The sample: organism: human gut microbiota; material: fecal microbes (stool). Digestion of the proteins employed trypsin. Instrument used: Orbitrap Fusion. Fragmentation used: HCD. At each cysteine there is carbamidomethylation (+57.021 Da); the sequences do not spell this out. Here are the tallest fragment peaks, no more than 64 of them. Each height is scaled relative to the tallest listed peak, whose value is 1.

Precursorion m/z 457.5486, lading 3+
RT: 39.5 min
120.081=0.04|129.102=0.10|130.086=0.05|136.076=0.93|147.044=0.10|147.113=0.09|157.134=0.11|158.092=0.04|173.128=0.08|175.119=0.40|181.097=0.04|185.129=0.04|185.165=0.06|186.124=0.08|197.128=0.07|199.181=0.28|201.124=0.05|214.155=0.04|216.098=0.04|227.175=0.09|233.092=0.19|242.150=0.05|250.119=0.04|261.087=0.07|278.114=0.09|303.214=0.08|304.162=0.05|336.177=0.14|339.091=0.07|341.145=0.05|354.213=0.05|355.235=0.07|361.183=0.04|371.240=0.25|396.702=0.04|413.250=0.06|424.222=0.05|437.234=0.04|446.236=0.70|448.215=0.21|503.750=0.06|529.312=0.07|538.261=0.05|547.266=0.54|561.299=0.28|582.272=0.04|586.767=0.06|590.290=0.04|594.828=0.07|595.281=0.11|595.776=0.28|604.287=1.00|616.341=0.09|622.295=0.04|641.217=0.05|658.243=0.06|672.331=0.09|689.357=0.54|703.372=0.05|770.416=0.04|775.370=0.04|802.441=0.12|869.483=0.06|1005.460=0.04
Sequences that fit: {"YNSDVGPSGTPVR plus a sodium ion in place of a proton (+21.982 Da), site not determined": "90%"}
Fragment assignments: 136.076: imm. Y, 158.092: y1-NH3, 175.119: y1, 186.124: y3^2+, 197.128: PV internal, 250.119: a2, 261.087: b2-NH3, 278.114: b2, 339.091: NSD(na) internal, 354.213: y3-NH3, 371.240: y3, 503.750: y10^2+, 529.312: y5, 538.261: y11-H2O^2+, 547.266: y11^2+, 595.281: y12-H2O^2+, 595.776: y12-NH3^2+, 604.287: y12^2+, 616.341: y6, 641.217: b6-NH3, 658.243: b6, 770.416: y8, 869.483: y9